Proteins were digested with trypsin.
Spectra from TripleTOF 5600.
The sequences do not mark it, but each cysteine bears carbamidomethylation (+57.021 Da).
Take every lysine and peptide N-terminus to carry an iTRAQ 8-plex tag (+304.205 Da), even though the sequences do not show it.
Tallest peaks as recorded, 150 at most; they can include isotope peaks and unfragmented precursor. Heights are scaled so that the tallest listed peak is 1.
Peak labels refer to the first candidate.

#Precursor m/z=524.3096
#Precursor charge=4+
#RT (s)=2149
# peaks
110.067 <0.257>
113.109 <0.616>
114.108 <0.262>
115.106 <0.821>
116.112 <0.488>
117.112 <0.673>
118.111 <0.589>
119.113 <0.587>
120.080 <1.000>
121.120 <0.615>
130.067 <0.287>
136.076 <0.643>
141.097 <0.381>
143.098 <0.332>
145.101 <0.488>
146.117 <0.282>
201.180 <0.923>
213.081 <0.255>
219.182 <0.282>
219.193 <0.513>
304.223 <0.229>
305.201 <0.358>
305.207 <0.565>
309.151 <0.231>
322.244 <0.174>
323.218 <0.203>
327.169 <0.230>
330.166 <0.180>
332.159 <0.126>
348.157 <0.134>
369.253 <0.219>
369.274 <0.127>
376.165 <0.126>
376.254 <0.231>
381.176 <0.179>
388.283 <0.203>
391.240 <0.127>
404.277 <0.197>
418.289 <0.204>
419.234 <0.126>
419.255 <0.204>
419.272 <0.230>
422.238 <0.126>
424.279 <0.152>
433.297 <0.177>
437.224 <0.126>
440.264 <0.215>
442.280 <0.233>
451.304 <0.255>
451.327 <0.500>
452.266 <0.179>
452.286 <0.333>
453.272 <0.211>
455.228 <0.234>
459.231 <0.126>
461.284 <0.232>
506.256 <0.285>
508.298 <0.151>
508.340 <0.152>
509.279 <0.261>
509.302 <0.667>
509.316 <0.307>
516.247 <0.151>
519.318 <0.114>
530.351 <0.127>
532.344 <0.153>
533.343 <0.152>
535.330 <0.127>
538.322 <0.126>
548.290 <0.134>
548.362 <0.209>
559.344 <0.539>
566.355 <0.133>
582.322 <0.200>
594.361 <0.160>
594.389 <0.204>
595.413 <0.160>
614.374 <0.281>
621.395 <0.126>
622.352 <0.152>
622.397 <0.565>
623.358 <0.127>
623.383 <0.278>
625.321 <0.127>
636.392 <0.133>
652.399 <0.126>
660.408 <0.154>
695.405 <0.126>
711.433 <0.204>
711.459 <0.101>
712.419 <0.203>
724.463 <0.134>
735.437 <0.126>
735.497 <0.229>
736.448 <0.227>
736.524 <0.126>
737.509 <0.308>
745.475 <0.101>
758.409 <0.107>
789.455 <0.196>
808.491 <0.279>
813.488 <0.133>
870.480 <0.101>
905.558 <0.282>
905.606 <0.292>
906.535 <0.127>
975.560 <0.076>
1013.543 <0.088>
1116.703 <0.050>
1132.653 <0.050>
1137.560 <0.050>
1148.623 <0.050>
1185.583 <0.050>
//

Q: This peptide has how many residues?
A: 13 residues.

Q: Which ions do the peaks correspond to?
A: 614.374 (y2), 711.433 (y3), 808.491 (y4), 905.558 (y5), 453.272 (y5++), 452.286 (b1), 509.302 (b2), 622.397 (b3), 424.279 (a1), 594.389 (a3), 136.076 (imm(Y)), 113.109 (reporter), 114.108 (reporter), 115.106 (reporter), 116.112 (reporter), 117.112 (reporter), 118.111 (reporter), 119.113 (reporter), 121.120 (reporter)

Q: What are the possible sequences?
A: FGLLPTQQPPPKY
Certainty: 0.98

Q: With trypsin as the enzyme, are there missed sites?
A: 1 (after K12).

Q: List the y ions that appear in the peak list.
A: y2, y3, y4 and y5.

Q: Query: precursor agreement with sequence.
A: Theoretical m/z 524.3106; mass error -2.0 ppm.

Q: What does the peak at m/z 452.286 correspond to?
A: m/z 452.286, ion b1, the first residue (F), charge 1+.